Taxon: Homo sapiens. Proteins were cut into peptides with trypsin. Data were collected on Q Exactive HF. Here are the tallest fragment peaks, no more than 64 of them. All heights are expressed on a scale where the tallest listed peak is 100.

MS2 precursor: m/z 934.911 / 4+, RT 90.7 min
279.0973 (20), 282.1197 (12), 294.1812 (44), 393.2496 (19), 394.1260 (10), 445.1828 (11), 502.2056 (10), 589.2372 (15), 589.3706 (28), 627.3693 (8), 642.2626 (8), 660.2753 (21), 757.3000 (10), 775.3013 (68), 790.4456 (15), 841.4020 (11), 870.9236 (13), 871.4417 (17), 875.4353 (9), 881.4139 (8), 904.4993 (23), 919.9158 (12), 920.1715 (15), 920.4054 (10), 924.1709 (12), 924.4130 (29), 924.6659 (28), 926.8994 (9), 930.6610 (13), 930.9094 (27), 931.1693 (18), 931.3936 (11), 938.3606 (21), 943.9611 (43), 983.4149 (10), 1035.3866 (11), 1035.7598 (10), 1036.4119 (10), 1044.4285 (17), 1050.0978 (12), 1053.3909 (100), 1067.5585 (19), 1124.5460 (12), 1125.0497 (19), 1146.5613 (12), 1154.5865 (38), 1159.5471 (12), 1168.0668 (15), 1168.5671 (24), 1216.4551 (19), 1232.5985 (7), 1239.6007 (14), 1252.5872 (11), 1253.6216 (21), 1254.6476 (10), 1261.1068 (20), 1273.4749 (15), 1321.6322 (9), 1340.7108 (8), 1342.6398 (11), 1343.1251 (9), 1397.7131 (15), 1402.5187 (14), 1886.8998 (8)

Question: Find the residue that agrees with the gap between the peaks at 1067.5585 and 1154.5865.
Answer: A difference of 87.0280 is observed; it matches serine (S), residue mass 87.0320.

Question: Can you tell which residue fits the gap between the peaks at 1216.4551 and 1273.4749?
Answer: The gap equals 57.0198 and corresponds to glycine (G), which has a residue mass of 57.0215.

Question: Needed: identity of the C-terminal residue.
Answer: Lysine, written K.

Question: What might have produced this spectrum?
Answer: HGSYGSADYDYGESGFR[Deamidated]HSQHGSVSYNSNPVVFK (confidence 90%)

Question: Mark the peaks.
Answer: y2 (294.1812), y3 (393.2496), y5 (589.3706), y7 (790.4456), y9 (1067.5585), y10 (1154.5865), y13 (1397.7131), y16++ (875.4353), y17 (1886.8998), y17++ (943.9611), y20++ (1124.5460), y21++ (1168.0668), y23++ (1261.1068), y24++ (1342.6398), b3 (282.1197), b4 (445.1828), b5 (502.2056), b6 (589.2372), b7 (660.2753), b8 (775.3013), b9 (938.3606), b10 (1053.3909), b11 (1216.4551), b12 (1273.4749), b13 (1402.5187), b29+++ (1050.0978), y21-NH3++ (1159.5471), y23-NH3++ (1252.5872), b7-H2O (642.2626), b10-H2O (1035.3866), prec-NH3++++ (930.6610), internal DY (279.0973), internal DYD (394.1260), prec-NH3++++ iso1 (930.9094), y20++ iso1 (1125.0497), y21++ iso1 (1168.5671)

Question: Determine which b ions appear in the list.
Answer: b3, b4, b5, b6, b7, b8, b9, b10, b11, b12, b13 and b29.

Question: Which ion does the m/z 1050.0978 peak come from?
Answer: That's b29+++ at m/z 1050.0978, in other words the first 29 residues (HGSYGSADYDYGESGFRHSQHGSVSYNSN), charge 3+.

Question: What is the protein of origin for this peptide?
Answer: Filaggrin (FLG, P20930), residues 3976 to 4009.

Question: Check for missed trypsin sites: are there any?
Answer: Zero missed sites.